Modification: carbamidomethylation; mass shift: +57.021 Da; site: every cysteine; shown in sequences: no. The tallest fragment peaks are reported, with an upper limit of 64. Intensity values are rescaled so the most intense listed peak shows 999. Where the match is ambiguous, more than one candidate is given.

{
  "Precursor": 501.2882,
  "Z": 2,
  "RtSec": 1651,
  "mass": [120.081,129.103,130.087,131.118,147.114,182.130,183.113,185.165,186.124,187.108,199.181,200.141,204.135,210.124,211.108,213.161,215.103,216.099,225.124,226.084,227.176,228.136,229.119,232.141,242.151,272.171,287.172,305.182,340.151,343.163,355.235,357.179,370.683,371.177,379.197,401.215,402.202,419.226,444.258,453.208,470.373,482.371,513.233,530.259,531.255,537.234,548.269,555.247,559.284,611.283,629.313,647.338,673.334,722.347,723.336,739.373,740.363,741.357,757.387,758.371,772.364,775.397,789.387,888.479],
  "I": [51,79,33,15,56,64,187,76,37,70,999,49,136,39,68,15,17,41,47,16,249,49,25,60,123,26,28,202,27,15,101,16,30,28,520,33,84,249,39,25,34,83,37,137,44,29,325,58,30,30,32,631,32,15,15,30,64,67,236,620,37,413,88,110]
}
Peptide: LLQVENTGK - almost certain, 99%
Formula: C43H76N12O15
Calculated monoisotopic mass: 1000.5553 Da
Explained intensity: 79%
Protein: Phenazine biosynthesis-like domain-containing protein (PBLD, P30039)
Protein positions: 184-192
Order not fixed by the main ion series: none
Peak identities: y1 (147.114) | y2 (204.135) | y3 (305.182) | y4 (419.226) | y5 (548.269) | y6 (647.338) | y7 (775.397) | y8 (888.479) | b2 (227.176) | b3 (355.235) | y1-H2O (129.103) | y1-NH3 (130.087) | y2-H2O (186.124) | y2-NH3 (187.108) | y3-H2O (287.172) | y4-H2O (401.215) | y4-NH3 (402.202) | y5-H2O (530.259) | y7-H2O (757.387) | y7-NH3 (758.371) | y7-H2O++ (379.197) | a2 (199.181) | internal-QV-CO (200.141) | internal-VE-H2O (211.108) | internal-NT (216.099) | internal-QV (228.136) | internal-VE (229.119) | internal-LQ (242.151) | internal-VEN (343.163) | internal-QVE (357.179)

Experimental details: The material is from Homo sapiens. The spectra were recorded with HCD fragmentation.